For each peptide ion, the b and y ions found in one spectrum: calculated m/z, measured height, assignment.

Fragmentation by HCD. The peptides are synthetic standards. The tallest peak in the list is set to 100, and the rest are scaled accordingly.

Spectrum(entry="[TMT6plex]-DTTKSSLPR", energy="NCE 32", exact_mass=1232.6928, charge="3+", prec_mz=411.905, peakList=[(175.119,48,"y1"),(272.172,24,"y2"),(280.164,4,"y5(2+)"),(345.197,23,"b1"),(385.256,8,"y3"),(446.245,33,"b2"),(472.288,39,"y4"),(547.292,34,"b3"),(559.320,100,"y5"),(675.387,9,"b4"),(687.415,11,"y6")])

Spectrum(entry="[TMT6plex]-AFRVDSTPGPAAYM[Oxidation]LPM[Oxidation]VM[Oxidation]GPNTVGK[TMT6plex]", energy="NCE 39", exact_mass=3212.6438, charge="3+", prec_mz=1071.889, peakList=[(301.207,10,"b1"),(302.692,4,"b3(2+)"),(376.276,27,"y1"),(409.740,20,"b5(2+)"),(422.758,2,"y6(2+)"),(433.297,100,"y2"),(448.276,7,"b2"),(453.256,2,"b6(2+)"),(503.780,6,"b7(2+)"),(532.366,41,"y3"),(580.817,18,"b9(2+)"),(604.377,8,"b3"),(629.343,19,"b10(2+)"),(633.413,25,"y4"),(664.862,69,"b11(2+)"),(700.380,65,"b12(2+)"),(703.445,3,"b4"),(747.456,10,"y5"),(781.912,29,"b13(2+)"),(818.472,47,"b5"),(844.509,33,"y6"),(855.430,10,"b14(2+)"),(901.530,48,"y7"),(905.504,7,"b6"),(911.972,2,"b15(2+)"),(1006.552,17,"b7"),(1048.566,5,"y8"),(1147.634,3,"y9"),(1160.626,16,"b9"),(1257.679,2,"b10"),(1328.716,12,"b11"),(1399.753,11,"b12"),(1562.816,4,"b13")])

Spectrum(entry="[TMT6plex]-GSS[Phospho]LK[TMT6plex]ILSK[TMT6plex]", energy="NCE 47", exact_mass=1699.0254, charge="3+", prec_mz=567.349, peakList=[(287.192,52,"b1"),(374.224,38,"b2"),(376.276,63,"y1"),(463.308,100,"y2"),(506.286,6,"b5(2+)"),(523.871,15,"y5(2+)"),(576.392,73,"y3"),(580.413,17,"y6(2+)"),(689.476,41,"y4")])

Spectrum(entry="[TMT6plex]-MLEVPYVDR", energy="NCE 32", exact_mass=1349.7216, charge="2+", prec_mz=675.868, peakList=[(175.119,100,"y1"),(290.146,4,"y2"),(361.211,36,"b1"),(389.214,2,"y3"),(474.295,17,"b2"),(552.278,2,"y4"),(603.337,66,"b3"),(649.330,28,"y5"),(702.406,93,"b4"),(748.399,30,"y6"),(799.459,3,"b5"),(877.441,21,"y7"),(962.522,23,"b6"),(990.525,41,"y8"),(1061.590,8,"b7"),(1176.617,41,"b8")])

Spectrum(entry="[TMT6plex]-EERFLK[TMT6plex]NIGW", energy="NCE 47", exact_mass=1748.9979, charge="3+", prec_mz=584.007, peakList=[(205.097,66,"y1"),(262.119,61,"y2"),(322.682,48,"b3(2+)"),(359.213,100,"b1"),(396.216,14,"b4(2+)"),(488.255,91,"b2"),(489.246,23,"y4"),(553.832,14,"y7(2+)"),(631.387,11,"b6(2+)"),(631.882,14,"y8(2+)"),(688.409,14,"b7(2+)"),(696.404,20,"y9(2+)"),(791.425,20,"b4"),(846.503,18,"y5"),(904.509,98,"b5"),(1106.656,20,"y7")])

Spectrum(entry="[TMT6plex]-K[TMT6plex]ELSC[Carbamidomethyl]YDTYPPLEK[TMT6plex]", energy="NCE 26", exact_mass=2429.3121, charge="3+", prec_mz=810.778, peakList=[(358.231,8,"y4(2+)"),(358.739,4,"b2(2+)"),(376.276,7,"y1"),(406.758,100,"y5(2+)"),(415.281,2,"b3(2+)"),(458.797,2,"b4(2+)"),(488.289,2,"y6(2+)"),(505.318,5,"y2"),(538.813,4,"y7(2+)"),(618.402,4,"y3"),(620.344,5,"b6(2+)"),(677.857,40,"y9(2+)"),(715.455,29,"y4"),(716.471,7,"b2"),(728.381,57,"b8(2+)"),(809.913,91,"b9(2+)"),(812.508,90,"y5"),(858.439,8,"b10(2+)"),(963.508,1,"b12(2+)"),(975.571,6,"y6"),(1028.029,1,"b13(2+)"),(1076.619,7,"y7"),(1191.646,2,"y8"),(1354.709,4,"y9"),(1455.755,5,"b8"),(1618.819,15,"b9")])

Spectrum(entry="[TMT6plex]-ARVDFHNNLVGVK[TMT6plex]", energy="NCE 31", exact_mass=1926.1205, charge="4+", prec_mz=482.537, peakList=[(319.182,2,"b6(3+)"),(336.206,5,"b4(2+)"),(357.196,19,"b7(3+)"),(376.276,35,"y1"),(395.211,100,"b8(3+)"),(409.740,2,"b5(2+)"),(432.905,15,"b9(3+)"),(465.928,1,"b10(3+)"),(475.344,8,"y2"),(478.269,17,"b6(2+)"),(532.366,88,"y3"),(535.291,14,"b7(2+)"),(592.312,63,"b8(2+)"),(631.434,27,"y4"),(648.854,22,"b9(2+)"),(671.404,2,"b4"),(698.388,2,"b10(2+)"),(726.899,3,"b11(2+)"),(744.518,2,"y5")])

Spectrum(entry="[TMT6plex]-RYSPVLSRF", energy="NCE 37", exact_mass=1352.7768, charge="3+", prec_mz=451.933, peakList=[(166.086,12,"y1"),(193.639,36,"b1(2+)"),(275.171,14,"b2(2+)"),(318.687,22,"b3(2+)"),(322.187,4,"y2"),(359.716,5,"y6(2+)"),(367.213,10,"b4(2+)"),(386.271,9,"b1"),(409.219,31,"y3"),(416.748,50,"b5(2+)"),(473.290,31,"b6(2+)"),(516.806,23,"b7(2+)"),(522.303,100,"y4"),(549.335,2,"b2"),(621.372,46,"y5"),(636.367,4,"b3"),(718.425,52,"y6"),(733.419,3,"b4"),(805.457,13,"y7"),(832.488,21,"b5"),(945.572,3,"b6"),(968.520,10,"y8")])

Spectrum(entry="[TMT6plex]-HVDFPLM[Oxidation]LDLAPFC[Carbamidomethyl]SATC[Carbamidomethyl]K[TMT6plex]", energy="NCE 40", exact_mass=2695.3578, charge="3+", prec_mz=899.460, peakList=[(291.166,8,"b3(2+)"),(364.700,22,"b4(2+)"),(367.229,26,"b1"),(376.276,27,"y1"),(413.226,75,"b5(2+)"),(466.298,19,"b2"),(469.768,27,"b6(2+)"),(536.306,27,"y2"),(543.286,17,"b7(2+)"),(581.324,90,"b3"),(600.291,3,"y8(2+)"),(637.354,35,"y3"),(657.342,11,"b9(2+)"),(708.391,21,"y4"),(728.393,100,"b4"),(795.423,30,"y5"),(825.446,9,"b5"),(938.530,30,"b6"),(955.454,26,"y6"),(1085.565,6,"b7"),(1102.522,12,"y7"),(1199.575,46,"y8"),(1270.612,5,"y9"),(1313.676,7,"b9"),(1426.760,2,"b10"),(1497.797,2,"b11")])

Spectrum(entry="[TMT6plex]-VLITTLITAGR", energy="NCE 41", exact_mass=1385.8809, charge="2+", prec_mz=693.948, peakList=[(175.119,43,"y1"),(232.140,9,"y2"),(303.178,12,"y3"),(329.239,100,"b1"),(404.225,14,"y4"),(442.323,74,"b2"),(517.309,11,"y5"),(555.407,37,"b3"),(630.393,11,"y6"),(656.454,22,"b4"),(731.441,16,"y7"),(757.502,49,"b5"),(832.489,38,"y8"),(870.586,27,"b6"),(945.573,37,"y9"),(983.670,8,"b7"),(1058.657,60,"y10"),(1084.718,2,"b8")])

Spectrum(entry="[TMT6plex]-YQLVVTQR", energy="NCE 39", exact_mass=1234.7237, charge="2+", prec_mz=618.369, peakList=[(175.119,100,"y1"),(303.178,13,"y2"),(393.234,42,"b1"),(404.225,13,"y3"),(503.294,13,"y4"),(521.292,60,"b2"),(602.362,13,"y5"),(634.376,68,"b3"),(715.446,13,"y6"),(733.445,56,"b4"),(832.513,20,"b5"),(843.505,18,"y7"),(933.561,5,"b6")])

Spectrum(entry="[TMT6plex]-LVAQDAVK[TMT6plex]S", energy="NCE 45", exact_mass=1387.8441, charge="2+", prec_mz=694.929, peakList=[(106.050,2,"y1"),(343.254,100,"b1"),(442.323,56,"b2"),(463.308,34,"y2"),(513.360,23,"b3"),(562.376,9,"y3"),(633.413,24,"y4"),(641.418,11,"b4"),(642.408,3,"b8(2+)"),(748.440,8,"y5"),(756.445,47,"b5"),(827.482,23,"b6"),(876.499,5,"y6"),(926.551,4,"b7"),(947.536,6,"y7"),(1046.604,3,"y8")])

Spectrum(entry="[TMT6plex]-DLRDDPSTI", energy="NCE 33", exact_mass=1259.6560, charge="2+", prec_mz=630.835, peakList=[(233.150,3,"y2"),(345.197,6,"b1"),(365.208,6,"b4(2+)"),(417.234,6,"y4"),(422.722,100,"b5(2+)"),(514.764,1,"b7(2+)"),(565.288,3,"b8(2+)"),(844.436,6,"b5"),(916.473,3,"y8")])

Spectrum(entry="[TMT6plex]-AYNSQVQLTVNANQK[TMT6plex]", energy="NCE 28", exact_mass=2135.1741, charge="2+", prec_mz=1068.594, peakList=[(301.207,40,"b1"),(376.276,58,"y1"),(464.271,32,"b2"),(504.334,25,"y2"),(578.314,30,"b3"),(618.377,43,"y3"),(665.346,30,"b4"),(689.414,48,"y4"),(793.404,70,"b5"),(803.457,95,"y5"),(892.473,100,"b6"),(902.526,50,"y6"),(918.494,10,"y14(2+)"),(1003.573,88,"y7"),(1020.531,73,"b7"),(1116.657,58,"y8"),(1133.615,70,"b8"),(1234.663,30,"b9"),(1244.716,75,"y9"),(1333.731,30,"b10"),(1343.784,35,"y10"),(1447.774,15,"b11"),(1471.843,18,"y11"),(1518.811,12,"b12"),(1558.875,18,"y12"),(1632.854,10,"b13"),(1672.918,12,"y13")])